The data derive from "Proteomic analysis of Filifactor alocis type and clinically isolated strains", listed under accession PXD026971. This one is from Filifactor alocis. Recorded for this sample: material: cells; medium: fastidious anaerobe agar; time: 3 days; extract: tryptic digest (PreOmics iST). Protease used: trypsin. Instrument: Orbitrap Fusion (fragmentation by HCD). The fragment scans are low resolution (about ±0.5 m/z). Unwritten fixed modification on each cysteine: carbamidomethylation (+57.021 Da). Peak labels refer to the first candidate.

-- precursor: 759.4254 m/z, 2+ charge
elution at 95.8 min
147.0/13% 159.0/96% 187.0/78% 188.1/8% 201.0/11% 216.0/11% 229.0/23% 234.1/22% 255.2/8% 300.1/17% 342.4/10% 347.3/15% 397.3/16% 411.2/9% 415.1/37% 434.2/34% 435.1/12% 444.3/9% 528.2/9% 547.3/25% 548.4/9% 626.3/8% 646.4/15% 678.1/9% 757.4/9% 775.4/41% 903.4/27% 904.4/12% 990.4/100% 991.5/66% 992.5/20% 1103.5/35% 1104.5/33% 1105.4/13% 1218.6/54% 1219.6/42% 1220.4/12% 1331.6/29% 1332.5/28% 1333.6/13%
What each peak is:
- 147.0: y1 +K
- 234.1: y2 +S
- 347.3: y3 +L
- 434.2: y4 +S
- 547.3: y5 +L
- 646.4: y6 +V
- 775.4: y7 +E
- 903.4: y8 +Q
- 990.4: y9 +S
- 1103.5: y10 +L
- 1218.6: y11 +D
- 1331.6: y12 +L
- 187.0: b2 +SV
- 300.1: b3 +L
- 415.1: b4 +D
- 528.2: b5 +L
- 216.0: y2-H2O
- 757.4: y7-H2O
- 159.0: a2
- 435.1: y4 M+1
- 548.4: y5 M+1
- 904.4: y8 M+1
- 991.5: y9 M+1
- 1219.6: y11 M+1
- 1332.5: y12 M+1
Possible identities:
1. SVLDLSQEVLSLSK, probability 99%
Elemental formula: C66H116N16O24
Calculated mass: 1516.8348 Da
Mass error: +0.9 ppm
Intensity explained: 81%
Source protein: DNA repair protein RadC (radC, D6GSK0)